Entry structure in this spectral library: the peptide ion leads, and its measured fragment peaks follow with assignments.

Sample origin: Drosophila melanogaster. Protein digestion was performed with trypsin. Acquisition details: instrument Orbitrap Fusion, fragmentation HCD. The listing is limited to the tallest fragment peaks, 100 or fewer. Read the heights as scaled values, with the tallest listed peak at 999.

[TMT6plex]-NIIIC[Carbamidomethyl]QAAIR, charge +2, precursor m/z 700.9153
110.071 48
112.087 45 immonium R-NH3
115.087 44
116.070 65
133.043 183 immonium C(cam)
156.113 46
157.108 27 y1-H2O
157.133 82 internal-AI-CO
158.092 79 y1-NH3
173.149 53
175.119 615 y1
175.156 27
176.159 77
178.064 69
185.128 49 internal-AI
186.087 47
186.153 41
188.159 98
200.103 32 internal-QA
227.175 39 internal-II
227.958 44
228.134 27
229.118 27
230.170 608 intact tag
247.196 34
271.140 35 internal-QAA
271.176 146 y2-NH3
273.211 62
274.121 57 internal-IC[Carbamidomethyl]
285.694 62
288.202 58 y2
289.096 155 internal-C[Carbamidomethyl]Q
299.171 60
316.217 164 a1
334.663 78
342.213 42 y3-NH3
342.236 49
343.106 30
344.213 627 b1
345.197 45
359.239 54 y3
360.133 162 internal-C[Carbamidomethyl]QA
376.275 58
376.746 61
385.187 34
387.205 29 internal-IIC[Carbamidomethyl]
399.184 183
402.180 54 internal-IC[Carbamidomethyl]Q
422.251 57
429.302 249 a2
430.276 72 y4
431.170 89 internal-C[Carbamidomethyl]QAA
433.297 62
434.721 37
448.719 62
457.297 451 b2
473.217 57 internal-IC[Carbamidomethyl]QA
513.240 93
516.261 31
521.798 57
527.227 28
534.344 55
541.308 31 y5-NH3
542.386 60 a3
544.253 67
558.335 78 y5
570.381 657 b3
655.411 29
657.338 37
663.387 53
668.318 42
683.464 574 b4
692.401 121 parent-NH3²⁺
718.365 166 y6
734.420 47
752.485 69
797.362 65
815.499 63 a5
831.449 325 y7
843.495 201 b5
860.523 53
880.543 27
896.432 41
944.533 387 y8
954.521 72 b6-NH3
955.501 31
971.554 164 b6
1025.470 65
1042.590 169 b7
1057.617 262 y9
1067.602 90
1096.598 28 b8-NH3
1113.627 136 b8
1151.685 39
1154.620 52
1171.659 231
1225.668 91
1228.677 69
1242.696 999
1245.707 461
Match confidence: 0.99

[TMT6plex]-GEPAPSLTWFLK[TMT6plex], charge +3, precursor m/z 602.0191
120.081 273 immonium F
121.445 59
132.081 121
134.740 64
157.097 69 internal-PS-CO
159.092 999 immonium W
167.081 107 internal-PS-H2O
175.119 65
185.092 160 internal-PS
227.957 273
227.967 126
230.170 287 intact tag
260.140 61 internal-TW-CO
287.388 59
288.134 65 internal-TW
376.275 505 y1
381.213 132
401.419 66
416.234 344 b2
477.795 104
489.360 756 y2
513.287 155 b3
537.331 73
551.330 85
556.330 209 a4
584.325 878 b4
604.332 95
636.429 624 y3
703.401 127
722.896 103
740.413 91 a6
750.399 310 b6-H2O
768.409 413 b6
813.969 59
822.509 161 y4
881.493 116 b7
923.555 70 y5
964.529 162 b8-H2O
982.540 166 b8
1095.947 69
1102.668 64
Match confidence: 0.99

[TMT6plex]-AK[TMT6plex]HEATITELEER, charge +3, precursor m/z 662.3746
110.071 264 immonium H
112.087 101 immonium R-NH3
112.930 82
115.087 94
116.071 157
136.076 133
137.013 76
141.993 76
155.126 83
156.123 122
158.092 203 y1-NH3
175.119 812 y1
176.160 129
176.741 78
179.552 89
215.578 89
216.110 76
227.961 423
230.169 947 intact tag
231.097 120 internal-TE
248.180 88
259.093 106 internal-EE
260.879 74
287.134 105 y2-NH3
301.207 141 b1
304.161 709 y2
313.118 82
315.739 108
318.234 97
320.090 85
329.736 120 b2²⁺
341.724 80
343.432 71
360.219 101
375.614 89
376.276 274
384.268 343
393.234 144
398.266 157 b3²⁺
440.791 121
448.790 305
461.985 90
462.787 423 b4²⁺
464.141 74
476.260 90
484.308 123
492.302 139
498.306 334 b5²⁺
500.338 104
526.813 118
534.831 240
539.825 216 b6-H2O²⁺
546.287 289 y4
548.830 570 b6²⁺
591.374 201
596.369 159 b7-H2O²⁺
603.884 87
605.372 322 b7²⁺
641.403 98
646.891 392 b8-H2O²⁺
655.897 209 b8²⁺
656.372 149 parent-H2O³⁺
658.464 95 b2
699.898 82
706.417 154
711.410 251 b9-H2O²⁺
720.416 581 b9²⁺
776.378 333 y6
776.954 124 b10²⁺
841.477 94 b11²⁺
842.955 210 y12²⁺
878.471 137
889.466 155 y7
905.484 178
913.993 999
990.511 182 y8
1061.541 444 y9
1095.900 122
1190.591 230 y10
1327.649 226 y11
1428.357 105
1491.671 109
1598.806 103
1668.849 218
1670.855 245
1676.855 142
Match confidence: 0.99

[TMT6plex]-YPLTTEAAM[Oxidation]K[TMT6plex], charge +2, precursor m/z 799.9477
110.071 15
136.076 13 immonium Y
156.123 13
173.149 67
175.156 15
176.159 61
183.149 66
186.152 25
188.159 52
211.144 59
226.118 13
227.961 56
229.166 22
230.170 999 intact tag
260.204 29
273.212 66
287.228 23
294.181 22 internal-PLT-H2O
301.243 28
303.177 31
312.191 37 internal-PLT
314.134 13
315.259 22
332.286 16
343.254 40
365.219 21
365.238 404 a1
376.275 157 y1
385.227 15
392.231 17
393.233 546 b1
395.229 18
413.238 23 internal-PLTT
438.199 13
446.297 14
456.339 23
459.313 138 y2-CH4SO
490.286 37 b2
502.319 18
523.313 17 y2
524.271 28
530.350 104 y3-CH4SO
533.330 17
542.282 26 internal-PLTTE
562.828 14
575.376 33 a3
601.387 128 y4-CH4SO
603.370 85 b3
613.319 38 internal-PLTTEA
665.387 18 y4
676.423 26 a4
684.355 21
704.416 70 b4
712.419 13
721.442 18
730.431 70 y5-CH4SO
744.363 36
745.935 20
758.942 31
767.947 658 parent-CH4SO²⁺
777.470 24 a5
787.455 13 b5-H2O
792.436 20
794.425 20 y5
805.466 45 b5
831.477 104 y6-CH4SO
848.511 16
855.491 16
888.492 14
895.477 31 y6
906.513 42 a6
916.501 15 b6-H2O
932.524 150 y7-CH4SO
934.508 114 b6
977.550 19 a7
984.536 25
987.550 18
996.523 28 y7
1005.545 85 b7
1006.461 14
1045.605 41 y8-CH4SO
1076.578 80 b8
1098.635 29
1124.650 19
1142.661 522 y9-CH4SO
1143.512 22
1159.617 19 b9-CH4SO
1177.638 17
1191.632 18
1206.659 72 y9
1220.635 45
1256.595 26
1305.721 58
1376.759 116
1379.766 70
1380.766 80
1441.750 30
1443.747 28
1491.484 15
1557.089 13
Match confidence: 0.99

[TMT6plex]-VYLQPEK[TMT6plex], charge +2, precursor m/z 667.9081
110.071 130
111.589 42
112.482 62
115.087 49
117.756 46
120.354 53
136.076 213 immonium Y
142.892 51
165.472 49
175.119 174
193.642 53
211.212 45
227.956 70
227.964 101
229.167 48
230.170 999 intact tag
230.178 74
243.442 47
274.186 54
301.243 192 a1
329.238 231 b1
331.198 67
335.556 50
357.194 115
365.708 99
376.276 251 y1
393.233 60
444.585 47
473.331 52
474.331 60
492.302 197 b2
505.318 61 y2
561.289 48
562.289 83
602.370 492 y3
605.382 215 b3
622.413 49
635.788 62
660.354 60
662.361 62
673.448 60
674.447 104
705.451 52 a4
713.402 85 y4-NH3
719.440 53
730.432 75 y4
733.442 156 b4
814.521 88
843.515 83 y5
855.588 57
875.463 65
1006.578 97 y6
1158.641 53
1176.684 101
1177.674 109
1180.685 82
1186.497 51
Match confidence: 0.99

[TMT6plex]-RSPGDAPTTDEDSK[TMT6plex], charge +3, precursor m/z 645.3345
110.071 34
120.081 76
158.092 19
159.076 21
171.112 72 internal-PT-CO
173.149 21
175.118 53
176.160 37
181.097 38 internal-PT-H2O
193.639 27 b1²⁺
199.071 21 internal-TD-H2O
199.108 35 internal-PT
217.082 50 internal-TD
223.158 37
227.962 31
230.169 331 intact tag
237.154 19 b2²⁺
257.149 32
263.171 24
270.108 31 internal-PGD
273.212 31
301.207 35
305.182 19
314.192 26 b4²⁺
322.706 41
323.198 28
335.712 169
344.180 20
344.250 41
361.183 28
362.700 41 b5-H2O²⁺
371.205 21
371.705 999 b5²⁺
376.275 174 y1
386.272 33 b1
387.224 24
407.224 96 b6²⁺
415.182 22 internal-PTTD
415.217 22
415.250 73
455.750 124 b7²⁺
456.276 64 b2-NH3
458.291 63
463.307 330 y2
477.322 94
484.262 33
486.286 65
492.276 83
497.270 46 b8-H2O²⁺
506.274 56 b8²⁺
518.281 22
542.801 19
578.333 185 y3
584.280 29
591.331 19
592.303 19
592.352 45
601.314 26
605.308 22 b10-H2O²⁺
610.352 26 b4-NH3
614.310 145 b10²⁺
619.325 64
630.657 23
636.364 29
636.848 32
639.329 24 parent-H2O³⁺
670.421 23
674.849 22
689.366 57 y4-H2O
698.369 34
707.375 166 y4
725.376 146 b5-NH3
736.348 44 b12²⁺
742.403 382 b5
747.326 19
766.396 21
788.870 20
796.414 106 b6-NH3
804.431 92
813.392 39
813.445 99 b6
822.403 184 y5
835.415 21
874.522 32
875.524 37
879.921 22
888.436 26
888.938 37
890.443 30
923.450 144 y6
983.549 27
989.512 29
1024.496 93 y7
1060.560 32
1114.567 25
1121.544 64 y8
1131.591 120
1134.597 49
1192.587 68 y9
1227.620 29 b10
Match confidence: 0.99